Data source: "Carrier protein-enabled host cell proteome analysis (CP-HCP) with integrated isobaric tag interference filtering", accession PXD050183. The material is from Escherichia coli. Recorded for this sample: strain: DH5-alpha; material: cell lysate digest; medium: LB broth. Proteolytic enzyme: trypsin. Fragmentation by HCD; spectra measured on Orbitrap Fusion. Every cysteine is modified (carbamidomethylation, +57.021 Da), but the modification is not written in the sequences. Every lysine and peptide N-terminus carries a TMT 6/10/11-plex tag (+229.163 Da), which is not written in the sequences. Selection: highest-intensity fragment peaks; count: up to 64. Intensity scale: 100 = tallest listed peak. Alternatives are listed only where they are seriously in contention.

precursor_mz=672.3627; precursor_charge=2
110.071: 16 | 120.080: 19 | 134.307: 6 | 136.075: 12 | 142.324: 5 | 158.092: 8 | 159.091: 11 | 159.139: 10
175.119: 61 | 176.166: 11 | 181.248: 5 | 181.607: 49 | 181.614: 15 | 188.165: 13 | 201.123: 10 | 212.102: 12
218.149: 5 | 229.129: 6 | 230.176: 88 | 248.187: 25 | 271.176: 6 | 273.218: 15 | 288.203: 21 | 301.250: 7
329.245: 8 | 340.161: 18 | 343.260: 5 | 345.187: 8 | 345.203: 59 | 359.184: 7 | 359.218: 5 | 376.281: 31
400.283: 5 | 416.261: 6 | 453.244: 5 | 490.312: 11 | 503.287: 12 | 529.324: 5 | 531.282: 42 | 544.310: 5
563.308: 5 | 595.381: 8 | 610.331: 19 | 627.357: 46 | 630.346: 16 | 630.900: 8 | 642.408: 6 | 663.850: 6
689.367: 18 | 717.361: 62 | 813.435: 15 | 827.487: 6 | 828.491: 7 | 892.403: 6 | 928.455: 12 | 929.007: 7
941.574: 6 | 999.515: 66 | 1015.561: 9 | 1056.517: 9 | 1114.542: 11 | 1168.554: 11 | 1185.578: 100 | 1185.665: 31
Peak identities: [(175.119, "y1"), (288.203, "y2"), (416.261, "y3"), (627.357, "y5"), (813.435, "y6"), (999.515, "y7"), (531.282, "b2"), (717.361, "b3"), (928.455, "b5"), (1056.517, "b6"), (158.092, "y1-NH3"), (271.176, "y2-NH3"), (610.331, "y5-NH3"), (503.287, "a2"), (689.367, "a3"), (663.850, "prec-NH3++"), (212.102, "int. PN"), (340.161, "int. PNQ"), (453.244, "int. PNQL"), (159.091, "imm. W")]
Hits:
1. DWWPNQLR (secure, 99%)
Modified residues: only the fixed ones | Calculated monoisotopic mass: 1342.6985 Da | Mass error: +9.2 ppm | Backbone bonds with an ion: 6 of 7 | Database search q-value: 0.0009 | Taxon: Escherichia coli | Stretches of unproven order: P4-N5